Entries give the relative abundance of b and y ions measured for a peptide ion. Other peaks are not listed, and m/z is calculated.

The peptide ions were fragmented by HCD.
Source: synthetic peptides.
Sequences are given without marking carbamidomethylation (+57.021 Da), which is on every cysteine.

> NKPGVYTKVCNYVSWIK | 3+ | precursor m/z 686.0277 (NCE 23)
1. 147.113;3 y_1+
2. 243.145;12 b_2+
3. 260.197;1 y_2+
4. 446.276;1 y_3+
5. 494.285;1 b_9++
6. 496.288;1 b_5+
7. 533.308;1 y_4+
8. 584.795;1 y_9++
9. 631.322;1 b_11++
10. 648.842;1 y_10++
11. 699.366;1 y_11++
12. 760.399;1 b_7+
13. 762.387;1 b_13++
14. 780.898;3 y_12++
15. 805.903;1 b_14++
16. 858.943;3 y_14++
17. 898.943;4 b_15++
18. 907.469;100 y_15++
19. 909.483;1 y_7+
20. 955.485;1 b_16++
21. 1069.514;2 y_8+
22. 1168.582;1 y_9+
23. 1296.677;1 y_10+

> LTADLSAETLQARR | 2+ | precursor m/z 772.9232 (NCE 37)
1. 175.119;43 y_1+
2. 215.139;27 b_2+
3. 286.176;2 b_3+
4. 331.220;2 y_2+
5. 401.203;33 b_4+
6. 402.257;3 y_3+
7. 472.767;4 y_8++
8. 514.287;4 b_5+
9. 516.283;12 y_9++
10. 530.316;5 y_4+
11. 572.825;100 y_10++
12. 630.339;11 y_11++
13. 643.400;3 y_5+
14. 665.857;11 y_12++
15. 716.381;20 y_13++
16. 744.448;10 y_6+
17. 873.490;5 y_7+
18. 944.527;7 y_8+
19. 1015.531;8 b_10+
20. 1031.559;20 y_9+
21. 1144.643;6 y_10+
22. 1330.707;6 y_12+
23. 1370.727;8 b_13+

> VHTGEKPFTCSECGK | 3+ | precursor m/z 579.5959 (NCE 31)
1. 147.113;18 y_1+
2. 204.134;8 y_2+
3. 237.135;73 b_2+
4. 338.182;17 b_3+
5. 364.165;14 y_3+
6. 543.223;15 y_9++
7. 652.341;10 b_6+
8. 700.303;15 y_12++
9. 750.827;100 y_13++
10. 841.318;17 y_7+
11. 1085.439;31 y_9+

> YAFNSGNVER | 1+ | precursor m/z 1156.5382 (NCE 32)
1. 175.119;100 y_1+
2. 235.108;15 b_2+
3. 304.162;11 y_2+
4. 382.176;8 b_3+
5. 496.219;8 b_4+
6. 517.273;8 y_4+
7. 574.294;15 y_5+
8. 661.326;12 y_6+
9. 754.315;15 b_7+
10. 853.384;17 b_8+

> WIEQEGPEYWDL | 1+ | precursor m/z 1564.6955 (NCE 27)
1. 557.272;11 b_4+
2. 596.271;11 y_4+
3. 686.314;34 b_5+
4. 743.336;18 b_6+
5. 822.367;80 y_6+
6. 879.388;100 y_7+
7. 969.431;35 b_8+
8. 1008.431;35 y_8+
9. 1132.495;73 b_9+
10. 1136.490;26 y_9+
11. 1265.532;28 y_10+
12. 1318.574;58 b_10+
13. 1433.601;43 b_11+

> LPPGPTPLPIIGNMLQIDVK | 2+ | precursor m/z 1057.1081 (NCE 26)
1. 147.113;3 y_1+
2. 211.144;15 b_2+
3. 246.181;10 y_2+
4. 361.208;5 y_3+
5. 474.292;2 y_4+
6. 563.319;4 b_6+
7. 773.456;8 b_8+
8. 952.040;43 y_18++
9. 983.592;7 b_10+
10. 1000.566;100 y_19++
11. 1017.540;3 y_9+
12. 1096.677;6 b_11+
13. 1340.761;11 y_12+
14. 1550.897;3 y_14+
15. 1903.072;6 y_18+

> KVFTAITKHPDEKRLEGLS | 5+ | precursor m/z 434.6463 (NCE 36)
1. 106.050;100 y_1+
2. 110.071;34 H immonium
3. 228.171;9 b_2+
4. 268.164;1 y_7+++
5. 342.875;1 b_9+++
6. 375.239;7 b_3+
7. 413.568;1 b_11+++
8. 466.264;2 y_8++
9. 476.287;7 b_4+
10. 513.808;3 b_9++
11. 518.282;1 y_5+
12. 523.777;1 y_9++
13. 541.634;1 y_14+++
14. 547.324;15 b_5+
15. 565.313;5 y_15+++
16. 572.304;3 y_10++
17. 619.848;4 b_11++
18. 632.023;1 b_16+++
19. 640.833;3 y_11++
20. 651.030;4 b_17+++
21. 660.408;2 b_6+
22. 674.383;1 y_6+
23. 761.456;1 b_7+
24. 826.468;2 b_14++
25. 889.551;1 b_8+
26. 1143.600;1 y_10+

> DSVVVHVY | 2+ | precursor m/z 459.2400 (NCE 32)
1. 182.081;16 y_1+
2. 203.066;62 b_2+
3. 281.150;11 y_2+
4. 302.135;17 b_3+
5. 308.676;2 y_5++
6. 358.211;1 y_6++
7. 401.203;6 b_4+
8. 418.208;100 y_3+
9. 500.271;3 b_5+
10. 517.277;51 y_4+
11. 616.345;76 y_5+
12. 637.330;4 b_6+
13. 715.414;21 y_6+

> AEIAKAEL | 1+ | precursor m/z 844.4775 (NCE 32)
1. 201.087;64 b_2+
2. 314.171;100 b_3+
3. 332.182;3 y_3+
4. 385.208;45 b_4+
5. 460.277;42 y_4+
6. 513.303;20 b_5+
7. 531.314;21 y_5+
8. 584.340;61 b_6+
9. 644.398;7 y_6+
10. 713.383;27 b_7+

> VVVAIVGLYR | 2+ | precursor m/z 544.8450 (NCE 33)
1. 175.119;12 y_1+
2. 199.144;58 b_2+
3. 298.213;21 b_3+
4. 338.182;3 y_2+
5. 360.724;2 y_6++
6. 369.250;17 b_4+
7. 451.266;5 y_3+
8. 482.334;4 b_5+
9. 508.288;35 y_4+
10. 607.356;50 y_5+
11. 720.440;36 y_6+
12. 791.477;73 y_7+
13. 890.546;100 y_8+
14. 989.614;5 y_9+

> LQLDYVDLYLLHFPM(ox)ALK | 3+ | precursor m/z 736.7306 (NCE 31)
1. 147.113;11 y_1+
2. 242.150;100 b_2+
3. 260.197;7 y_2+
4. 355.234;10 b_3+
5. 470.261;5 b_4+
6. 575.322;18 y_5+
7. 681.386;8 y_11++
8. 722.391;15 y_6+
9. 738.900;10 y_12++
10. 788.434;16 y_13++
11. 859.449;28 y_7+
12. 869.965;22 y_14++
13. 927.479;30 y_15++
14. 972.534;16 y_8+
15. 984.021;60 y_16++
16. 1085.618;11 y_9+
17. 1248.681;14 y_10+
18. 1476.792;6 y_12+

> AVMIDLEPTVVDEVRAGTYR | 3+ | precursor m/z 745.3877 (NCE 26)
1. 171.113;12 b_2+
2. 175.119;1 y_1+
3. 302.153;24 b_3+
4. 415.237;4 b_4+
5. 476.254;2 y_8++
6. 530.264;6 b_5+
7. 583.302;2 y_10++
8. 643.348;3 b_6+
9. 683.360;3 y_12++
10. 731.886;80 y_13++
11. 772.391;4 b_7+
12. 796.407;34 y_14++
13. 852.949;37 y_15++
14. 910.463;100 y_16++
15. 951.501;1 y_8+
16. 967.005;44 y_17++
17. 1032.525;25 y_18++

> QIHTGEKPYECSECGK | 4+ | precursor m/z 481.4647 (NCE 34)
1. 147.113;60 y_1+
2. 204.134;50 y_2+
3. 364.165;100 y_3+
4. 370.639;9 y_6++
5. 493.208;39 y_4+
6. 580.240;65 y_5+
7. 592.291;19 b_10++
8. 666.321;22 b_6+
9. 740.270;36 y_6+
10. 1032.376;13 y_8+
11. 1129.429;23 y_9+